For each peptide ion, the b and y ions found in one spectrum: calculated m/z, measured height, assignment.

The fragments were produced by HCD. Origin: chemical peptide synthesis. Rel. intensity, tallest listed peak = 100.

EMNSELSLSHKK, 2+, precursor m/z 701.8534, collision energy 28
pic 147.113 / 31 [y1]
pic 261.090 / 32 [b2]
pic 275.208 / 29 [y2]
pic 375.133 / 19 [b3]
pic 412.267 / 27 [y3]
pic 462.165 / 13 [b4]
pic 499.299 / 42 [y4]
pic 571.812 / 75 [y10(2+)]
pic 612.383 / 29 [y5]
pic 637.332 / 36 [y11(2+)]
pic 699.415 / 100 [y6]
pic 812.499 / 98 [y7]
pic 941.541 / 41 [y8]
pic 1028.573 / 67 [y9]
pic 1128.499 / 12 [b10]
pic 1142.616 / 74 [y10]
pic 1256.594 / 29 [b11]

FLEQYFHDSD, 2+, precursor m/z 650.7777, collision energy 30
pic 134.045 / 6 [y1]
pic 221.077 / 5 [y2]
pic 261.160 / 100 [b2]
pic 390.202 / 17 [b3]
pic 392.151 / 4 [y6(2+)]
pic 473.163 / 84 [y4]
pic 518.261 / 6 [b4]
pic 577.243 / 4 [y9(2+)]
pic 620.231 / 51 [y5]
pic 681.324 / 4 [b5]
pic 783.294 / 55 [y6]
pic 911.353 / 25 [y7]
pic 1040.396 / 100 [y8]

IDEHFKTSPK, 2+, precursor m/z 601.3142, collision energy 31
pic 147.113 / 7 [y1]
pic 229.118 / 21 [b2]
pic 244.166 / 39 [y2]
pic 331.198 / 14 [y3]
pic 358.161 / 3 [b3]
pic 422.737 / 37 [y7(2+)]
pic 432.245 / 13 [y4]
pic 487.259 / 100 [y8(2+)]
pic 495.220 / 18 [b4]
pic 528.261 / 3 [b9(2+)]
pic 544.772 / 60 [y9(2+)]
pic 560.340 / 21 [y5]
pic 642.288 / 15 [b5]
pic 707.409 / 43 [y6]
pic 770.383 / 6 [b6]
pic 844.468 / 19 [y7]
pic 871.431 / 4 [b7]
pic 958.463 / 13 [b8]
pic 973.510 / 16 [y8]
pic 1088.537 / 11 [y9]

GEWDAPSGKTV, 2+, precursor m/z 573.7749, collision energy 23
pic 118.086 / 6 [y1]
pic 187.071 / 12 [b2]
pic 219.134 / 12 [y2]
pic 246.145 / 2 [y5(2+)]
pic 330.190 / 1 [y7(2+)]
pic 373.151 / 18 [b3]
pic 404.250 / 4 [y4]
pic 480.743 / 37 [y9(2+)]
pic 488.178 / 10 [b4]
pic 491.282 / 4 [y5]
pic 515.235 / 7 [b10(2+)]
pic 559.215 / 35 [b5]
pic 588.335 / 100 [y6]
pic 656.267 / 1 [b6]
pic 659.372 / 27 [y7]
pic 743.299 / 1 [b7]
pic 774.399 / 28 [y8]
pic 928.416 / 9 [b9]
pic 960.479 / 27 [y9]
pic 1029.464 / 7 [b10]

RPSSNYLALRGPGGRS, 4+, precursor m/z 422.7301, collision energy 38
pic 106.050 / 7 [y1]
pic 254.161 / 10 [b2]
pic 341.193 / 7 [b3]
pic 343.688 / 4 [y7(2+)]
pic 376.194 / 3 [y4]
pic 400.230 / 24 [y8(2+)]
pic 428.225 / 11 [b4]
pic 435.749 / 100 [y9(2+)]
pic 473.247 / 7 [y5]
pic 492.291 / 35 [y10(2+)]
pic 530.268 / 21 [y6]
pic 542.268 / 53 [b5]
pic 573.823 / 5 [y11(2+)]
pic 705.331 / 14 [b6]

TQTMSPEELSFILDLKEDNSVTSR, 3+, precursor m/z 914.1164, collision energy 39
pic 175.119 / 32 [y1]
pic 230.114 / 100 [b2]
pic 262.151 / 6 [y2]
pic 331.161 / 42 [b3]
pic 363.199 / 14 [y3]
pic 462.267 / 8 [y4]
pic 518.257 / 4 [y9(2+)]
pic 549.299 / 11 [y5]
pic 574.799 / 5 [y10(2+)]
pic 663.342 / 73 [y6]
pic 778.369 / 30 [y7]
pic 862.447 / 5 [y15(2+)]
pic 907.412 / 42 [y8]
pic 1035.506 / 33 [y9]
pic 1140.074 / 5 [y20(2+)]
pic 1148.591 / 47 [y10]
pic 1263.618 / 42 [y11]
pic 1376.702 / 46 [y12]
pic 1489.786 / 22 [y13]
pic 1636.854 / 12 [y14]
pic 1723.886 / 16 [y15]

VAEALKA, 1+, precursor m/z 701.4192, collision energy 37
pic 171.113 / 46 [b2]
pic 218.150 / 53 [y2]
pic 300.155 / 66 [b3]
pic 331.234 / 16 [y3]
pic 371.193 / 100 [b4]
pic 402.271 / 15 [y4]
pic 484.277 / 14 [b5]
pic 531.314 / 9 [y5]
pic 612.372 / 3 [b6]

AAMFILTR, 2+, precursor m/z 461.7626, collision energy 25
pic 143.081 / 19 [b2]
pic 175.119 / 5 [y1]
pic 274.122 / 20 [b3]
pic 276.167 / 11 [y2]
pic 325.205 / 5 [y5(2+)]
pic 389.251 / 43 [y3]
pic 390.725 / 16 [y6(2+)]
pic 421.190 / 8 [b4]
pic 502.335 / 77 [y4]
pic 534.274 / 3 [b5]
pic 649.403 / 100 [y5]
pic 780.444 / 53 [y6]
pic 851.481 / 7 [y7]

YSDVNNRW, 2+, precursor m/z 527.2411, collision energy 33
pic 205.097 / 7 [y1]
pic 251.103 / 20 [b2]
pic 361.198 / 5 [y2]
pic 366.130 / 21 [b3]
pic 475.241 / 13 [y3]
pic 589.284 / 63 [y4]
pic 688.353 / 51 [y5]
pic 803.379 / 94 [y6]
pic 849.385 / 2 [b7]
pic 890.411 / 100 [y7]

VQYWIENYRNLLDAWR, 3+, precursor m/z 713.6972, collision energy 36
pic 175.119 / 24 [y1]
pic 228.134 / 49 [b2]
pic 361.198 / 2 [y2]
pic 391.198 / 6 [b3]
pic 432.235 / 62 [y3]
pic 547.262 / 8 [y4]
pic 603.823 / 3 [y9(2+)]
pic 660.346 / 6 [y5]
pic 660.844 / 18 [y10(2+)]
pic 725.365 / 21 [y11(2+)]
pic 773.430 / 7 [y6]
pic 781.907 / 35 [y12(2+)]
pic 874.947 / 47 [y13(2+)]
pic 887.473 / 9 [y7]
pic 956.479 / 100 [y14(2+)]
pic 1020.508 / 7 [y15(2+)]

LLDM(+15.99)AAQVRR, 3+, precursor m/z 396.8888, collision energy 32
pic 175.119 / 34 [y1]
pic 227.175 / 12 [b2]
pic 315.196 / 16 [y5(2+)]
pic 342.202 / 6 [b3]
pic 350.714 / 31 [y6(2+)]
pic 424.232 / 50 [y7(2+)]
pic 430.288 / 3 [y3]
pic 481.745 / 100 [y8(2+)]
pic 538.287 / 53 [y9(2+)]
pic 558.347 / 6 [y4]
pic 629.384 / 6 [y5]
pic 700.421 / 6 [y6]